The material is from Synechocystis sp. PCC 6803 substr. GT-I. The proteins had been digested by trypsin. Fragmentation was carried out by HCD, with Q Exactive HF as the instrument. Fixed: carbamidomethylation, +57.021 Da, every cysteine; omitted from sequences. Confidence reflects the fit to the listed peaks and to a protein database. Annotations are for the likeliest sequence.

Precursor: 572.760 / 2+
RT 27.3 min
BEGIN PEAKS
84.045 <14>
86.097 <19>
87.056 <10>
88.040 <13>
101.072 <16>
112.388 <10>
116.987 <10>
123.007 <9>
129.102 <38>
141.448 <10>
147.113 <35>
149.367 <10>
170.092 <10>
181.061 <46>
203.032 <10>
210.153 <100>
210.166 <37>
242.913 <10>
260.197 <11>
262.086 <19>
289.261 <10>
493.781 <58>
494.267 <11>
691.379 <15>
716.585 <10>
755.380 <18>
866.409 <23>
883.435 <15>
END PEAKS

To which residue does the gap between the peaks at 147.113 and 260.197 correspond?
A gap of 113.084 fits leucine or isoleucine (L/I), residue mass 113.084.

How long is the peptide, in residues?
9 amino acid residues.

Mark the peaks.
- y(1) +K, 147.113
- y(2) +L, 260.197
- y(4) +SM[Oxidation], 494.267
- y(6) +NF, 755.380
- y(7) +Q, 883.435
- b(2) +NM[Oxidation], 262.086
- y(1)-H2O, 129.102
- y(6)-CH4SO, 691.379
- y(7)-NH3, 866.409
- a(1), 87.056
- imm. Q-NH3, 84.045
- imm. L/I, 86.097
- imm. Q, 101.072

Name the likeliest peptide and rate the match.
NM[Oxidation]QNFSM[Oxidation]LK
Conf.: near certain, 99%